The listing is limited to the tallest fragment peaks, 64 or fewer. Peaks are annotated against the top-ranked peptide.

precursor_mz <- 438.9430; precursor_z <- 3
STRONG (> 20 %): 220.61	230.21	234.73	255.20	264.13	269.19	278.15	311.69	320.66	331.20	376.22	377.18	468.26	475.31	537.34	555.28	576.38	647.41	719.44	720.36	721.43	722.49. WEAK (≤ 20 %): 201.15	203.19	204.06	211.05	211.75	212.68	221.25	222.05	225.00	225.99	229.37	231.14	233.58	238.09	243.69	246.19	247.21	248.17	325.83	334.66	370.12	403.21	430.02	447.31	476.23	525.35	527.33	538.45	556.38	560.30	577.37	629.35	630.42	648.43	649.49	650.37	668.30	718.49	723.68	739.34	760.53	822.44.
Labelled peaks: 376.22 is y1, 234.73 is b2^2+, 278.15 is b3^2+, 468.26 is b2, 475.31 is y2, 576.38 is y3, 647.41 is y4, 555.28 is b3, 331.20 is b1, 537.34 is b3-H2O, 377.18 is y1 isotope, 648.43 is y4 isotope, 325.83 is b4-H2O^2+, 527.33 is a3, 334.66 is b4^2+, 476.23 is y2 isotope, 577.37 is y3 isotope, 556.38 is b3 isotope, 629.35 is y4-H2O, 538.45 is b3-H2O isotope, 370.12 is b5^2+, 668.30 is b4, 760.53 is y5, 739.34 is b5, 822.44 is b6-H2O
Proposed sequence: [TMT6plex]-THSLATVK[TMT6plex]
Assignment confidence: 0.99
Modified residues: a TMT 6/10/11-plex tag on the N-terminus and a TMT 6/10/11-plex tag on K8 | Molecular formula: C53[13C]8H105N13[15N]2O16 | Theoretical neutral mass: 1313.8073 Da | Species: Mus musculus | Observed mass: 1313.807 Da | Residues whose order the peaks leave open: none

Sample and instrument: The sample under study is from Mus musculus. Mice were treated with chemotherapy (doxorubicin, cyclophosphamide and paclitaxel) to relate intestinal inflammation, gut microbiome changes and cognitive changes. Proteins were quantified in one TMT multiplex combining treated and control samples, split into basic-pH super-fractions. The enzyme used for digestion was trypsin. The measurements were made on Orbitrap Eclipse. Expect fragment mass errors of up to 0.5 m/z.